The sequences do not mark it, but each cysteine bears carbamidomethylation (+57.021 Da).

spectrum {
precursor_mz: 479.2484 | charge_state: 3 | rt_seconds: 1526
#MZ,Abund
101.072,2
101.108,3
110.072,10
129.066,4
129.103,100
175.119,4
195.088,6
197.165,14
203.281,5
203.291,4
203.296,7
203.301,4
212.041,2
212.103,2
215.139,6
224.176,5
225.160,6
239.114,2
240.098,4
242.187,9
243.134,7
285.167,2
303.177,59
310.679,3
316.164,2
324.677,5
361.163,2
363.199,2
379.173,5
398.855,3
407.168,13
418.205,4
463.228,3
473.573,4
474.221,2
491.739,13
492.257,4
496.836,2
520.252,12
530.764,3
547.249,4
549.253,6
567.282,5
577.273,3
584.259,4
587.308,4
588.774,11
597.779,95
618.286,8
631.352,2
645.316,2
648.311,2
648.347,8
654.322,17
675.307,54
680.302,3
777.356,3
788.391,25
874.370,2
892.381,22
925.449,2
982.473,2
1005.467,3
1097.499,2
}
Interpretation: KLPDGHLGAEDQR
Conf.: near certain
Modified residues: none | Matched intensity: 65% | Cleavages seen: 12 of 12 | Species: Homo sapiens | Stretches of unproven order: none
Ion assignments: {"y1": 175.119, "y2": 303.177, "y3": 418.205, "y4": 547.249, "y5": 618.286, "y6": 675.307, "y7": 788.391, "y8": 925.449, "y8(2+)": 463.228, "y9": 982.473, "y9(2+)": 491.739, "y10": 1097.499, "y10(2+)": 549.253, "y11(2+)": 597.779, "y11(3+)": 398.855, "y12(2+)": 654.322, "b2": 242.187, "b6": 648.347, "b6(2+)": 324.677, "b11(2+)": 567.282, "y2-H2O": 285.167, "y11-H2O(2+)": 588.774, "y12-H2O(2+)": 645.316, "b2-H2O": 224.176, "b2-NH3": 225.160, "b6-NH3(2+)": 316.164, "a1": 101.108, "parent-NH3(3+)": 473.573, "int GA": 129.066, "int GH": 195.088, "int PDGH": 407.168, "int PDGHL": 520.252, "int PDGHLG": 577.273, "immonium Q": 101.072, "immonium H": 110.072}

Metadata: The sample is from Homo sapiens. Recorded for this sample: strain: U2OS; material: cells; method: Q Exactive HF; fraction: F1. The peptides come from proteins digested with trypsin. Fragmentation used: HCD.